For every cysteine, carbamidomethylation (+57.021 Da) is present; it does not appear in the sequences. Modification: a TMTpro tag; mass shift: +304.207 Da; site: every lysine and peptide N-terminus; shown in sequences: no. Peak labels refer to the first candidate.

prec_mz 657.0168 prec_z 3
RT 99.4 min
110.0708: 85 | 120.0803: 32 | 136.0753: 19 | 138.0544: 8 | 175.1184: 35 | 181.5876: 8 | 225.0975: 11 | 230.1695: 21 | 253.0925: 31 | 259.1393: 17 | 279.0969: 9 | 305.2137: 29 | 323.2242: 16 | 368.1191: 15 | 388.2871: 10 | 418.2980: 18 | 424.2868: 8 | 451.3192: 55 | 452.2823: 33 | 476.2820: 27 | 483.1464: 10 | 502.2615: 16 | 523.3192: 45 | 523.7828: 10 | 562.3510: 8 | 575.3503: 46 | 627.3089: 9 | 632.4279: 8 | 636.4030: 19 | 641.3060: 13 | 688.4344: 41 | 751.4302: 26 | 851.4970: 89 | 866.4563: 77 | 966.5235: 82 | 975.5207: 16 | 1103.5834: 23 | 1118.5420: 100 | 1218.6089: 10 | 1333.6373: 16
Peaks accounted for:
immonium H: 110.0708
immonium F: 120.0803
immonium Y: 136.0753
y1: 175.1184
internal DH-CO: 225.0975
internal DH: 253.0925
y2-NH3: 259.1393
internal DY: 279.0969
whole tag: 305.2137
internal DDH: 368.1191
a1: 424.2868
b1: 452.2823
y4: 476.2820
internal DDHD: 483.1464
b6++: 502.2615
b2: 523.3192
y5: 575.3503
b3: 636.4030
b8++: 641.3060
y6: 688.4344
b4: 751.4302
y7: 851.4970
b5: 866.4563
y8: 966.5235
y9: 1103.5834
b7: 1118.5420
y10: 1218.6089
y11: 1333.6373
Plausible peptides:
#1 FAIDDHDYLVSLTR	0.99
Calculated mass: 1968.0277 Da | Precursor error: +0.4 ppm | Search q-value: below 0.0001 | Protein's organism: Mus musculus | Precursor neutral mass: 1968.029 Da | Order not fixed by the main ion series: S11-T13

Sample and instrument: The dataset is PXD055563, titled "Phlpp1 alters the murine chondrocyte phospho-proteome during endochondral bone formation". The sample material stems from Mus musculus. Digested with trypsin. These spectra were measured on Orbitrap Fusion Lumos.